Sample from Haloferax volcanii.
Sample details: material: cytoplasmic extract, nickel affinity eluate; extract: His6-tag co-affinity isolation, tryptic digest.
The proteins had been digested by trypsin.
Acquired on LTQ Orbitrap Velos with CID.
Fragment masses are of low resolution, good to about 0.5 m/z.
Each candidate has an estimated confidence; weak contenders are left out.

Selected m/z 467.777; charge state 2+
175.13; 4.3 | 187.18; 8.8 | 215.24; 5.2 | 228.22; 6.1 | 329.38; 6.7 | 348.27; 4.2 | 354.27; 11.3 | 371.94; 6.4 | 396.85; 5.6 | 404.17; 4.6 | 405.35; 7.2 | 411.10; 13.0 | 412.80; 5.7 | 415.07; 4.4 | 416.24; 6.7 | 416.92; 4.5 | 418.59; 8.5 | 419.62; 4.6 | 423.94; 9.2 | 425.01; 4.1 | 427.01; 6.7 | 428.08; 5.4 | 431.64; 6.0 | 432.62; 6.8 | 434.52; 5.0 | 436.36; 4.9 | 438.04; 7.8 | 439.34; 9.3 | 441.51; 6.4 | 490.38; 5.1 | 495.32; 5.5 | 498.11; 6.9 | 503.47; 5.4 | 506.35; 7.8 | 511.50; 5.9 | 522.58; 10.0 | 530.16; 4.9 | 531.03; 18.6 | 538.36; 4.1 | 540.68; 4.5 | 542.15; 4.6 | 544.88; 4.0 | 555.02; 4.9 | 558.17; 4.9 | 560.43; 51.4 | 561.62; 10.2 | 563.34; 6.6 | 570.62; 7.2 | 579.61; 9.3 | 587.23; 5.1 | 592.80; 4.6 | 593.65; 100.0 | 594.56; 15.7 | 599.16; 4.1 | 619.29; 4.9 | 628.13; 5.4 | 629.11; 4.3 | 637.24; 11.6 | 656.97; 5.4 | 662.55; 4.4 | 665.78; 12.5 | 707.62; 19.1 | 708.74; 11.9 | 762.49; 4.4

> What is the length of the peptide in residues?
A total of 9 residues.

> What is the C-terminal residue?
Residue: arginine (R).

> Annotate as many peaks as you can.
y5 at 560.43, y6 at 707.62, y7^2 at 411.10, y6^2 at 354.27, y5+i at 561.62, y8^2 at 439.34, b3 at 228.22, y4 at 503.47, y1 at 175.13

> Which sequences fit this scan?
{"GGLFGSLKR": 0.99}

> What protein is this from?
TIGR00266 family protein (JK351_07530, A0A8T5C1X0), residues 46 to 54 (not unique: other genes encoding it, 1).

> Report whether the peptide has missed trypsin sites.
1 missed: after K8.

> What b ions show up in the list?
b3.